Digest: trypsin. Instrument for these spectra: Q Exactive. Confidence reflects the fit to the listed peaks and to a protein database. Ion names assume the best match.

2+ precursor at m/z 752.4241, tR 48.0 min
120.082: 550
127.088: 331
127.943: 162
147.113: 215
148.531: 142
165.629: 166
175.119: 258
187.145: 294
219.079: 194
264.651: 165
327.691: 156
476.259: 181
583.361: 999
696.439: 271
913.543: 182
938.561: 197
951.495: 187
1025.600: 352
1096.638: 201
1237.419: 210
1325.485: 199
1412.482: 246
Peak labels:
175.119,y1
583.361,y5
696.439,y6
938.561,y8
1025.600,y9
1096.638,y10
219.079,internal M[Oxidation]A
120.082,imm F
Match: IFM[Oxidation]ASEILPPTLR
Posterior probability: 0.99
Modified residues: oxidation on M3 | Calculated mass: 1502.8167 Da | Error: +11.3 ppm | Intensity explained: 52% | Bonds covered: 6 of 12 | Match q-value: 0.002 | Measured neutral mass: 1502.834 Da | Stretches of unproven order: I1-M3, E6-I7, P9-L12